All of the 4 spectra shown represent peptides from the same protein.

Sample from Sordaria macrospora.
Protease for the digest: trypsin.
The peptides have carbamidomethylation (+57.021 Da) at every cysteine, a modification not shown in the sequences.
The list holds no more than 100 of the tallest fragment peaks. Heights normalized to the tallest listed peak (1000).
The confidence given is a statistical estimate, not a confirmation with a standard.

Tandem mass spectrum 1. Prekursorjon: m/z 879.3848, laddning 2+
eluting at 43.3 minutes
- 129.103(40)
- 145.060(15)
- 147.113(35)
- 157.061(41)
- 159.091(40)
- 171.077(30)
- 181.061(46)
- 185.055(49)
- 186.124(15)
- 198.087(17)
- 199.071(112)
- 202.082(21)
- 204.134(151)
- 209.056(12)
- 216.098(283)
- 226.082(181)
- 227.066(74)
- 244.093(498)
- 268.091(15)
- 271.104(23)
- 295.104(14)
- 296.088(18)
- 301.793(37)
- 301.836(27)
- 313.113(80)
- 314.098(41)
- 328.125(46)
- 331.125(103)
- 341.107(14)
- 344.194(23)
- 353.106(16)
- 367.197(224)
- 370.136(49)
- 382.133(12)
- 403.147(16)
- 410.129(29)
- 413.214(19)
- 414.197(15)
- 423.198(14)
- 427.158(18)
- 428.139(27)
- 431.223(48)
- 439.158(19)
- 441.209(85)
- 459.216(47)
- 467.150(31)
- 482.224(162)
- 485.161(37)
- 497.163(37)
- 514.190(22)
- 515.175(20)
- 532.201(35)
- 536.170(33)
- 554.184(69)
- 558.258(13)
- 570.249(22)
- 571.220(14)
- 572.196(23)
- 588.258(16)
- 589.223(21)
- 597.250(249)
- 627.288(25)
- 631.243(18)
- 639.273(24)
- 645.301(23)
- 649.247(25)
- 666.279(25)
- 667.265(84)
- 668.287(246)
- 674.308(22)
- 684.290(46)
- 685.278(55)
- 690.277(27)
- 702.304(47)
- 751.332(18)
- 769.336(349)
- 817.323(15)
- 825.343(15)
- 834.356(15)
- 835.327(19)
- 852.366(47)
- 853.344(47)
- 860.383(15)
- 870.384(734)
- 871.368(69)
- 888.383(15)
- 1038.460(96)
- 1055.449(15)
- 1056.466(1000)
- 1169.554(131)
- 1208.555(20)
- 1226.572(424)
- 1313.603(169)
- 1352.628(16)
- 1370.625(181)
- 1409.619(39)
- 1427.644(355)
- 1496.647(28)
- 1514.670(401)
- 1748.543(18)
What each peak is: [(129.103, "y1-H2O"), (145.060, "int(SG)"), (147.113, "y1"), (159.091, "imm. W"), (186.124, "y2-H2O"), (202.082, "int(SGG)"), (204.134, "y2"), (216.098, "a2"), (226.082, "b2-H2O"), (227.066, "b2-NH3"), (244.093, "b2"), (313.113, "b3-H2O"), (314.098, "b3-NH3"), (331.125, "b3"), (367.197, "y3"), (370.136, "b4-H2O"), (403.147, "int(TADD)"), (427.158, "b5-H2O"), (428.139, "b5-NH3"), (482.224, "y4"), (514.190, "b6-H2O"), (515.175, "b6-NH3"), (532.201, "b6"), (572.196, "b7-NH3"), (589.223, "b7"), (597.250, "y5"), (668.287, "y6"), (674.308, "a8"), (684.290, "b8-H2O"), (685.278, "b8-NH3"), (702.304, "b8"), (751.332, "y7-H2O"), (769.336, "y7"), (852.366, "y8-H2O"), (870.384, "y8"), (871.368, "b9-NH3"), (888.383, "b9"), (1038.460, "y9-H2O"), (1056.466, "y9"), (1169.554, "y10"), (1208.555, "y11-H2O"), (1226.572, "y11"), (1313.603, "y12"), (1370.625, "y13"), (1409.619, "y14-H2O"), (1427.644, "y14"), (1514.670, "y15")]
Hits:
- NESGGSGLWTTADDYGK - 99%

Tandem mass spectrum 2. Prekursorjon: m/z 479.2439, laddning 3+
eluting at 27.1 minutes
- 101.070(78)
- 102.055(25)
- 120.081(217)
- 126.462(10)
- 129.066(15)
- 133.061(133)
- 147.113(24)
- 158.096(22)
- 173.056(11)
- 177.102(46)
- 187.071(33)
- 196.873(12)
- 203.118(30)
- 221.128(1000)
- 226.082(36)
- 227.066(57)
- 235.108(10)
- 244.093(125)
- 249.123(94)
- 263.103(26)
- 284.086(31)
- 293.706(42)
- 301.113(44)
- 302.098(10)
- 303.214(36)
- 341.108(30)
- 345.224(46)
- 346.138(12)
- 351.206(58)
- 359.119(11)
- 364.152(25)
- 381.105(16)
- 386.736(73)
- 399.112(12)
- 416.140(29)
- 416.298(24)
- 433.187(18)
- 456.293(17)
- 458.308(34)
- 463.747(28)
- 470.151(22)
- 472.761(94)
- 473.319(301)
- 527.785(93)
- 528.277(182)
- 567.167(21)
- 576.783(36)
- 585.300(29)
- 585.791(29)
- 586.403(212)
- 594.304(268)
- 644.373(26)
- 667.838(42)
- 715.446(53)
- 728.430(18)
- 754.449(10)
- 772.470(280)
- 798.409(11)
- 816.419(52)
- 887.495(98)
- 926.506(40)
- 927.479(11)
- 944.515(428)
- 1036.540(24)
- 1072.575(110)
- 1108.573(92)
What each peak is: [(101.070, "imm. Q"), (102.055, "imm. E"), (120.081, "imm. F"), (147.113, "y1"), (173.056, "int(GD)"), (187.071, "int(GE)"), (221.128, "a2"), (235.108, "int(FD-CO)"), (244.093, "int(DQ)"), (249.123, "b2"), (263.103, "int(FD)"), (284.086, "int(DGE-H2O)"), (293.706, "y5^2+"), (301.113, "int(DQG)"), (302.098, "int(DGE)"), (303.214, "y2"), (346.138, "b3-H2O"), (359.119, "int(GDGE)"), (364.152, "b3"), (386.736, "y7^2+"), (416.140, "int(DQGD)"), (416.298, "y3"), (456.293, "y4-NH3"), (472.761, "y9^2+"), (473.319, "y4"), (527.785, "y10-H2O^2+"), (528.277, "y10-NH3^2+"), (585.300, "y11-H2O^2+"), (585.791, "y11-NH3^2+"), (586.403, "y5"), (594.304, "y11^2+"), (667.838, "y12^2+"), (715.446, "y6"), (754.449, "y7-H2O"), (772.470, "y7"), (887.495, "y8"), (926.506, "y9-H2O"), (944.515, "y9"), (1072.575, "y10")]
Hits:
- TFDQGDGELGLRK - 99%

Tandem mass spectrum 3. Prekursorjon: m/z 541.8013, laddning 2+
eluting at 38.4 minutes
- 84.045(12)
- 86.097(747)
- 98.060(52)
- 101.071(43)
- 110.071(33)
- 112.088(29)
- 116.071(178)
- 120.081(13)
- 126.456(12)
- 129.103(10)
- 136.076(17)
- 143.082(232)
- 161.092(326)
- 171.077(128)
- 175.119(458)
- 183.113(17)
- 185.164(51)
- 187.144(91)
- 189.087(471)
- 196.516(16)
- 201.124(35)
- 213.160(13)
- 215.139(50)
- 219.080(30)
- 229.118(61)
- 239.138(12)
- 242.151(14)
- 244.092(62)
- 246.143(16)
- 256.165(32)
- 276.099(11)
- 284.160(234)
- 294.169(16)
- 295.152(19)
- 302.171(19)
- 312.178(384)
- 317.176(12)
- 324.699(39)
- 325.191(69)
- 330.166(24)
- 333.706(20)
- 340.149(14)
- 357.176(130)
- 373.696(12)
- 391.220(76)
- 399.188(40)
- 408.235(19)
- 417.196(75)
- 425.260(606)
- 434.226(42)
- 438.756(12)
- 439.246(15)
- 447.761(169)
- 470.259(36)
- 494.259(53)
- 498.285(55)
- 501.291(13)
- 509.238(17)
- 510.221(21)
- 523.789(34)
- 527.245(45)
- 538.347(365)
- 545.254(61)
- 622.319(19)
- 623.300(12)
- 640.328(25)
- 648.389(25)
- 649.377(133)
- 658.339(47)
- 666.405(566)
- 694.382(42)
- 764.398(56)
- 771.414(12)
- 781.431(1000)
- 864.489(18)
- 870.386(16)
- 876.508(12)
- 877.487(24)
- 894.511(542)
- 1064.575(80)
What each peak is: [(84.045, "imm. Q-NH3"), (86.097, "imm. L/I"), (101.071, "imm. Q"), (110.071, "imm. H"), (112.088, "imm. R-NH3"), (161.092, "a2"), (171.077, "b2-H2O"), (175.119, "y1"), (187.144, "int(TL-CO)"), (189.087, "b2"), (201.124, "int(LD-CO)"), (215.139, "int(TL)"), (229.118, "int(LD)"), (242.151, "int(QI)"), (244.092, "int(DQ)"), (284.160, "b3-H2O"), (294.169, "y2-H2O"), (295.152, "y2-NH3"), (302.171, "b3"), (312.178, "y2"), (325.191, "y5-NH3^2+"), (330.166, "int(TLD)"), (333.706, "y5^2+"), (357.176, "int(LDQ)"), (391.220, "y6^2+"), (399.188, "b4-H2O"), (408.235, "y3-NH3"), (417.196, "b4"), (425.260, "y3"), (438.756, "y7-H2O^2+"), (439.246, "y7-NH3^2+"), (447.761, "y7^2+"), (470.259, "int(LDQI)"), (498.285, "y8^2+"), (527.245, "b5-H2O"), (538.347, "y4"), (545.254, "b5"), (640.328, "b6-H2O"), (649.377, "y5-NH3"), (658.339, "b6"), (666.405, "y5"), (764.398, "y6-NH3"), (771.414, "b7"), (781.431, "y6"), (876.508, "y7-H2O"), (877.487, "y7-NH3"), (894.511, "y7")]
Hits:
- STLDQILHR - 99%

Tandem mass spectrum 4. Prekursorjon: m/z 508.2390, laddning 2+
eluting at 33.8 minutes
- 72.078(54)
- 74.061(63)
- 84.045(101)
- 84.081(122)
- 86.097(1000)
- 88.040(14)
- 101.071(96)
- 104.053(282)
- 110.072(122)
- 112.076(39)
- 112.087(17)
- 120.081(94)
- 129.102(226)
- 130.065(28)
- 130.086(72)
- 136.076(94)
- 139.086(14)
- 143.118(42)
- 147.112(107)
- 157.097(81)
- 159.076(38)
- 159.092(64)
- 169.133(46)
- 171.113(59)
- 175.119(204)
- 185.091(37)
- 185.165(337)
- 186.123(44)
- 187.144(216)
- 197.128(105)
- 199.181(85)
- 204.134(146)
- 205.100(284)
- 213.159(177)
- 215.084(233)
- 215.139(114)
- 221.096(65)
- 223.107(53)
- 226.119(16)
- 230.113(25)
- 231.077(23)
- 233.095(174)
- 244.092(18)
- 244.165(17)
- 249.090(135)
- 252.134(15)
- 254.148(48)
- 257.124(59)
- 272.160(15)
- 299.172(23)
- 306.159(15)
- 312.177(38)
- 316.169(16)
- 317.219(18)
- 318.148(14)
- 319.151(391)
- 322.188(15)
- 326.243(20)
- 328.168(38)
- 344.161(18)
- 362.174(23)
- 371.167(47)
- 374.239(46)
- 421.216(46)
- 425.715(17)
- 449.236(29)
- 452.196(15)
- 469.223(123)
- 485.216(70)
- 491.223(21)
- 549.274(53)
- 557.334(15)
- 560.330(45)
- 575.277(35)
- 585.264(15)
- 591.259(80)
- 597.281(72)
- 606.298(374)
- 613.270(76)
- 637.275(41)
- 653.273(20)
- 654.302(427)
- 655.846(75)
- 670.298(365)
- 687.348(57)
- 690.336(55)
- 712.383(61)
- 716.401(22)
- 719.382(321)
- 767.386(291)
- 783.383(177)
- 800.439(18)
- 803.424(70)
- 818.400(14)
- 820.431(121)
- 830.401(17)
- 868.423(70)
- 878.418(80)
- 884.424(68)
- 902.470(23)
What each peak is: [(74.061, "imm. T"), (84.045, "imm. Q-NH3"), (86.097, "imm. L/I"), (101.071, "imm. Q"), (104.053, "imm. M"), (112.087, "imm. R-NH3"), (136.076, "imm. Y"), (175.119, "y1"), (185.091, "b2-CH4SO"), (221.096, "a2"), (231.077, "b2-H2O"), (249.090, "b2"), (254.148, "int(TLG-H2O)"), (272.160, "int(TLG)"), (299.172, "int(LGQ)"), (306.159, "y2"), (344.161, "b3-H2O"), (362.174, "b3"), (425.715, "y7-H2O^2+"), (452.196, "y3-NH3"), (469.223, "y3"), (597.281, "y4"), (637.275, "y5-NH3"), (654.302, "y5"), (767.386, "y6")]
Hits:
- M[Oxidation]TLGQYMR - 98%

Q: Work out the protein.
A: Beta-lactamase-related domain-containing protein (SMACR_05655, A0A8S8ZLG5).

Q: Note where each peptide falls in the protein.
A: STLDQILHR (5-13), MTLGQYMR (212-219), NESGGSGLWTTADDYGK (279-295), TFDQGDGELGLRK (303-315).

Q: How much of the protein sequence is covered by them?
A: Covered: 47 of 437 residues = 11%.